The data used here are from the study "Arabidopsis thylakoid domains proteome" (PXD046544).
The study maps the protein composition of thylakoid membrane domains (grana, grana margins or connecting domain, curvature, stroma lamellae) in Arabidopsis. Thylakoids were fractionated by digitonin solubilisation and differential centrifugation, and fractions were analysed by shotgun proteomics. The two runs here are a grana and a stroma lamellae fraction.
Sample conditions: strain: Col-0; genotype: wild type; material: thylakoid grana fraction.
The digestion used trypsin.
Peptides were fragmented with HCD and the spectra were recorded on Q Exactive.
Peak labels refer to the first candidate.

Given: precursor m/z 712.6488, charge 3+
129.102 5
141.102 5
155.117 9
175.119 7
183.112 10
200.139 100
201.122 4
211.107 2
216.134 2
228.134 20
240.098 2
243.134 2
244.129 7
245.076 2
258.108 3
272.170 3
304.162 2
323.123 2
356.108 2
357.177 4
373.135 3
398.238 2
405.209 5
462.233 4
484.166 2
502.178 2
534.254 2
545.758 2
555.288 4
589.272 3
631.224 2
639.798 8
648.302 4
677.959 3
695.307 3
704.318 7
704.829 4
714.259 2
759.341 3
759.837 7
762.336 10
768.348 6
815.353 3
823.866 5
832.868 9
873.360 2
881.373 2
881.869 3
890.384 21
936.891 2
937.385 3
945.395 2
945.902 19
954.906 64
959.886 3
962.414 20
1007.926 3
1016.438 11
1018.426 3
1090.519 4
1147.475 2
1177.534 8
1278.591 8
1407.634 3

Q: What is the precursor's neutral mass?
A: With 1.00728 as the proton mass, (m/z − 1.00728) × 3 = 2134.925 Da.

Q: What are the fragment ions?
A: 175.119 y1, 304.162 y2, 405.209 y3, 534.254 y4, 648.302 y5, 762.336 y6, 962.414 y8, 1090.519 y9, 545.758 y9++, 1177.534 y10, 589.272 y10++, 1278.591 y11, 639.798 y11++, 1407.634 y12, 704.318 y12++, 768.348 y13++, 832.868 y14++, 890.384 y15++, 954.906 y16++, 228.134 b2, 357.177 b3, 873.360 y7-H2O, 945.395 y8-NH3, 695.307 y12-H2O++, 759.341 y13-H2O++, 759.837 y13-NH3++, 823.866 y14-H2O++, 881.373 y15-H2O++, 881.869 y15-NH3++, 945.902 y16-H2O++, 211.107 b2-NH3, 200.139 a2, 216.134 internal SK, 240.098 internal EQ-H2O, 243.134 internal IE, 245.076 internal ED, 258.108 internal EQ, 373.135 internal DEQ, 502.178 internal EDEQ

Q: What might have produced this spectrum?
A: NIEDEQETSKAENNETER (confidence 0.99)

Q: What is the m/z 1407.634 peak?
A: The m/z 1407.634 peak is y12, meaning the last 12 residues (ETSKAENNETER), charge 1+.

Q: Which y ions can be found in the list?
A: y1, y2, y3, y4, y5, y6, y8, y9, y10, y11, y12, y13, y14, y15 and y16.